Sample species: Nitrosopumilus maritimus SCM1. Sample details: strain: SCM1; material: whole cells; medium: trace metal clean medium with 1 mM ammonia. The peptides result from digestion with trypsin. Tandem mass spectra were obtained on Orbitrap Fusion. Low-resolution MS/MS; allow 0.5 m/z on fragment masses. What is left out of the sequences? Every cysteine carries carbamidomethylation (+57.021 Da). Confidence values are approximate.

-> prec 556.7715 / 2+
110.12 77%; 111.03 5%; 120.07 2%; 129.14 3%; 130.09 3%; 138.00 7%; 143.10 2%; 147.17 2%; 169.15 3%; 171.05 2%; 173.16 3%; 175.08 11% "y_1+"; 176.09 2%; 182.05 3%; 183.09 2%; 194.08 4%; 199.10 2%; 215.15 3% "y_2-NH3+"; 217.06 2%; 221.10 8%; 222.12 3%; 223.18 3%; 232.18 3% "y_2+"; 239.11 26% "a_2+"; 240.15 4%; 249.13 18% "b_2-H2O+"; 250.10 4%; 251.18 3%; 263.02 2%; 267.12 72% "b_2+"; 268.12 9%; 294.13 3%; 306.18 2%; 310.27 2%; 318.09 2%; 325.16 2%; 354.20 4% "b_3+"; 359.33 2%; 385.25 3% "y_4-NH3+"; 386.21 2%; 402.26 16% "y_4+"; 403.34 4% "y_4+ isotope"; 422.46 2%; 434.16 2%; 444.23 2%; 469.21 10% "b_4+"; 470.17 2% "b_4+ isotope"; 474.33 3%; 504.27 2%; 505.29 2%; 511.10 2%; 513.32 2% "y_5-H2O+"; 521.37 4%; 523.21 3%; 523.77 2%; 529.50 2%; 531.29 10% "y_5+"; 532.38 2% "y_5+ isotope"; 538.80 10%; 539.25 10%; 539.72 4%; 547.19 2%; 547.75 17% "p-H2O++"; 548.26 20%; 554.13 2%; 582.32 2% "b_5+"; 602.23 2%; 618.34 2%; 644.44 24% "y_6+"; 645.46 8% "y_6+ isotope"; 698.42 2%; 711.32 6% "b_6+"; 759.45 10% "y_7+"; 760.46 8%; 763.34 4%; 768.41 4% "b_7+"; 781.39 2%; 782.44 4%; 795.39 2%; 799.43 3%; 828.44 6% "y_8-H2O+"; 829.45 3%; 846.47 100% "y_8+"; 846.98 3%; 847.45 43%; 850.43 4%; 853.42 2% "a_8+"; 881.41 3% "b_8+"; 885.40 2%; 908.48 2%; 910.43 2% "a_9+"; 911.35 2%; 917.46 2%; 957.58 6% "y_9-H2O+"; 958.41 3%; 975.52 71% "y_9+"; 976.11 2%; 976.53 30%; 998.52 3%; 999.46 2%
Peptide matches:
1) HESDIEGLGR (high)
Modified residues: none
Calculated mass: 1111.5258 Da
Precursor error: +2.4 ppm
Share of listed intensity explained: 54%
Precursor neutral mass: 1111.528 Da
Order not shown by the fragments: none